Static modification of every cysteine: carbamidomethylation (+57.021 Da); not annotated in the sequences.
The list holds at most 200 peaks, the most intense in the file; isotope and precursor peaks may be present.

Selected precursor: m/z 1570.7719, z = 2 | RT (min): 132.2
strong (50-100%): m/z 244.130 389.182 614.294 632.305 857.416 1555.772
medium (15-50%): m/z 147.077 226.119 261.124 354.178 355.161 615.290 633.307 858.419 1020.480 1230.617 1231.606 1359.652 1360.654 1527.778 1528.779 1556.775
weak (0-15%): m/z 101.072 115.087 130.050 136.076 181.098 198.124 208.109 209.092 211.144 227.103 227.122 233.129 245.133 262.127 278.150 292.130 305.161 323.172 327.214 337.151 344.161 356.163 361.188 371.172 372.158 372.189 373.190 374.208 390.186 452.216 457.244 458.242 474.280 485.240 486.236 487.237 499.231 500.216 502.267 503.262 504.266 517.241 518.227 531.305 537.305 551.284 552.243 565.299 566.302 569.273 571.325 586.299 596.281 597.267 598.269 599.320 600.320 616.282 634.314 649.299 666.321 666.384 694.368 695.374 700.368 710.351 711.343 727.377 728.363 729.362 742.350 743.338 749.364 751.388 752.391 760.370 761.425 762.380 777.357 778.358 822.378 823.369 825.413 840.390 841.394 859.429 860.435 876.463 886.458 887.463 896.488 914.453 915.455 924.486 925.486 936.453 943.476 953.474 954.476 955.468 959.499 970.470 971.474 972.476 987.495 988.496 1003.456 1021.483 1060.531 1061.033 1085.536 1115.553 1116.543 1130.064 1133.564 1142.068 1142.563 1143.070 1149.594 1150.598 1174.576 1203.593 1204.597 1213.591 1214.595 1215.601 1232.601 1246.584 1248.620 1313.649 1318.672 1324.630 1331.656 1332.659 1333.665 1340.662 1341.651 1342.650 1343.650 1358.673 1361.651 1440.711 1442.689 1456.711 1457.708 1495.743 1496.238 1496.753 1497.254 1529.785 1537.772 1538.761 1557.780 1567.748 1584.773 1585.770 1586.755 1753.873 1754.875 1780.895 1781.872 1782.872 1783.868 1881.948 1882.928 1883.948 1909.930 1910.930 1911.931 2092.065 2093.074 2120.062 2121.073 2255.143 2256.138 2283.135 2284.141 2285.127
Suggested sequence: IGRFGYGYGPYQPVPEQPLYPQPYQPQ at M+1
Conf.: 0.90
Molecular formula: C150H207N35O40; Theoretical neutral mass: 3138.5240 Da; Matched intensity: 83%; Backbone bonds with an ion: 20 of 26; Protein match: Statherin (STATH, P02808); Precursor neutral mass: 3139.529 Da (M+1 peak); Residues the ladder does not order: I1-R3, P10-Q12, P15-E16, P23-Y24
Peaks accounted for: 101.072 is imm(Q), 130.050 is y1-NH3, 136.076 is imm(Y), 147.077 is y1, 211.144 is internal PL, 226.119 is y2-H2O, 227.103 is y2-NH3, 227.122 is y2-H2O iso1, 233.129 is internal PY-CO, 244.130 is y2, 245.133 is y2 iso1, 261.124 is internal PY, 262.127 is internal PY iso1, 292.130 is internal YQ, 323.172 is internal PQP, 327.214 is b3, 354.178 is y3-H2O, 355.161 is y3-NH3, 356.163 is y3-NH3 iso1, 372.189 is y3, 373.190 is y3 iso1, 374.208 is internal PLY, 389.182 is internal PYQ, 390.186 is internal PYQ iso1, 452.216 is internal PEQP, 474.280 is b4, 486.236 is internal PYQP, 487.237 is internal PYQP iso1, 502.267 is internal QPLY, 517.241 is y4-H2O, 518.227 is y4-NH3, 531.305 is b5, 551.284 is internal PVPEQ, 565.299 is internal PEQPL, 566.302 is internal PEQPL iso1, 599.320 is internal PLYPQ, 600.320 is internal PLYPQ iso1, 614.294 is internal PQPYQ, 632.305 is y5, 633.307 is y5 iso1, 634.314 is y5 iso2, 694.368 is b6, 695.374 is b6 iso1, 711.343 is internal PQPYQP, 728.363 is internal PEQPLY, 729.362 is internal PEQPLY iso1, 743.338 is y6-NH3, 751.388 is b7, 752.391 is b7 iso1, 760.370 is y6, 840.390 is y7-NH3, 841.394 is y7-NH3 iso1, 857.416 is y7, 858.419 is y7 iso1, 859.429 is y7 iso2, 860.435 is y7 iso3, 886.458 is a8, 887.463 is a8 iso1, 914.453 is b8, 915.455 is b8 iso1, 943.476 is a9, 953.474 is b9-H2O, 954.476 is b9-H2O iso1, 971.474 is b9, 972.476 is b9 iso1, 1003.456 is y8-NH3, 1020.480 is y8, 1021.483 is y8 iso1, 1060.531 is b19(2+), 1061.033 is b19(2+) iso1, 1133.564 is y9, 1142.068 is b20(2+), 1142.563 is b20(2+) iso1, 1143.070 is b20(2+) iso2, 1213.591 is b11-H2O, 1214.595 is b11-H2O iso1, 1215.601 is b11-H2O iso2, 1230.617 is y10, 1331.656 is a12, 1332.659 is a12 iso1, 1333.665 is a12 iso2, 1341.651 is b12-H2O, 1342.650 is b12-H2O iso1, 1343.650 is b12-H2O iso2, 1358.673 is y11, 1359.652 is b12, 1360.654 is b12 iso1, 1361.651 is b12 iso2, 1456.711 is b13, 1457.708 is b13 iso1, 1527.778 is a14, 1528.779 is a14 iso1, 1529.785 is a14 iso2, 1537.772 is b14-H2O, 1555.772 is b14, 1556.775 is b14 iso1, 1557.780 is b14 iso2, 1567.748 is y13-NH3, 1584.773 is y13, 1585.770 is y13 iso1, 1753.873 is a16, 1754.875 is a16 iso1, 1780.895 is y15, 1781.872 is b16, 1782.872 is b16 iso1, 1783.868 is b16 iso2, 1909.930 is b17, 1910.930 is b17 iso1, 1911.931 is b17 iso2, 2092.065 is a19, 2093.074 is a19 iso1, 2120.062 is b19, 2121.073 is b19 iso1, 2255.143 is a20, 2256.138 is a20 iso1, 2283.135 is b20, 2284.141 is b20 iso1, 2285.127 is b20 iso2

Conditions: The sample derives from Homo sapiens. Sample conditions: material: stimulated saliva; extract: LysC and trypsin digest; method: nano-LC C18 reversed phase, Q Exactive HF, top12 DDA HCD. Fragmentation was done with HCD.